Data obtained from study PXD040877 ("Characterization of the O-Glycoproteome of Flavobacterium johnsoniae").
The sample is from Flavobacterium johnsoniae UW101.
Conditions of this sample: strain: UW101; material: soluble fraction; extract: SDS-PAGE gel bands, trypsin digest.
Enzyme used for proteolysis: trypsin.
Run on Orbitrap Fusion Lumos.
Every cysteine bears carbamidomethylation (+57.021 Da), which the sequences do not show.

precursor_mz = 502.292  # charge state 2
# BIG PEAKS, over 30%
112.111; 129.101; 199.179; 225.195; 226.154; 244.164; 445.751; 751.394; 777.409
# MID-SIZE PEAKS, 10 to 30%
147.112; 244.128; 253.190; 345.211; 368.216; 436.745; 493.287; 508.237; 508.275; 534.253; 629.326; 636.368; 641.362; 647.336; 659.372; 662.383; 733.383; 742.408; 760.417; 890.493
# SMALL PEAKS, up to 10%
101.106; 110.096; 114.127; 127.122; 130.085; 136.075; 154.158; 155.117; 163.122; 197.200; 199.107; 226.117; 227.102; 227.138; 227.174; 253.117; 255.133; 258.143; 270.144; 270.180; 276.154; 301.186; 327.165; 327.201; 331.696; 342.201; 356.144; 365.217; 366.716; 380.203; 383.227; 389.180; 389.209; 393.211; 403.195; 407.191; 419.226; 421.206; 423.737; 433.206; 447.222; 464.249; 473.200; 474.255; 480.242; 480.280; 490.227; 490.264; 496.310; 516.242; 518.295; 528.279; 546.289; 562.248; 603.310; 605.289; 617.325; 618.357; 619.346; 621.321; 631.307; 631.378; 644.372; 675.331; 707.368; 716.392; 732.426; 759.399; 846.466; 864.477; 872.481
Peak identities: nothing assigned
Suggested sequence: not identified
Precursor neutral mass: 1002.569 Da